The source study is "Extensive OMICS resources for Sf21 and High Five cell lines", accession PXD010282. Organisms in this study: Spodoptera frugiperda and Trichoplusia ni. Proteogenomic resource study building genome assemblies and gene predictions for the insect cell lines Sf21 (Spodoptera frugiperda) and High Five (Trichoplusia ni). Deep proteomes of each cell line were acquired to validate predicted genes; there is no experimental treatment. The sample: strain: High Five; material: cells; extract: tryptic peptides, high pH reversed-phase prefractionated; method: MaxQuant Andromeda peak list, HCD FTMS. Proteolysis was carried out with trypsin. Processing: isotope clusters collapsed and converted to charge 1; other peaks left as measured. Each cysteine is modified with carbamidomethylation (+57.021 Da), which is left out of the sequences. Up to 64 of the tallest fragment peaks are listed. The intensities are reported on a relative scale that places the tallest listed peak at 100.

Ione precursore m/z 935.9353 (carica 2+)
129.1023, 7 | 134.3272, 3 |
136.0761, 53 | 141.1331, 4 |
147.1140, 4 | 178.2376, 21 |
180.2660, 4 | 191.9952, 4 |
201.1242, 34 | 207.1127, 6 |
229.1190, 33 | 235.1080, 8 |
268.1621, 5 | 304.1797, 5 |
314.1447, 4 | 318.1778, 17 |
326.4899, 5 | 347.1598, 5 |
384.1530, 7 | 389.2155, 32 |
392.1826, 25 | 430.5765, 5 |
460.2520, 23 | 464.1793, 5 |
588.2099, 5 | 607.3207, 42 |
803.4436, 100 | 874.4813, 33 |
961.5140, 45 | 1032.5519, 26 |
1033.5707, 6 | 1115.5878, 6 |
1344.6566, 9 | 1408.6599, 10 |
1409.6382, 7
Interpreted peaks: y(1) = 147.1140; y(3) = 318.1778; y(4) = 389.2155; y(5) = 460.2520; y(6) = 607.3207; y(8) = 803.4436; y(9) = 874.4813; y(10) = 961.5140; y(11) = 1032.5519; y(15) = 1408.6599; b(2) = 229.1190; b(3) = 392.1826; y(1)-H2O = 129.1023; y(12)-CH4SO = 1115.5878; y(15)-CH4SO = 1344.6566; a(2) = 201.1242; int YA-CO = 207.1127; int YA = 235.1080; int AAGN = 314.1447; imm Y = 136.0761
Rank 1: DIYAGGDM[Oxidation]ASAPVFAAGNK (confidence 0.99)
Mods: oxidation on M8
Theoretical neutral mass: 1869.8567 Da
Matched intensity: 85%
Bonds covered: 12 of 18
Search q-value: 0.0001
Source protein: Apoptosis-inducing factor 3-like isoform X1 (LOC113503050, A0A7E5WIY0)
Species: Trichoplusia ni
Precursor neutral mass: 1869.856 Da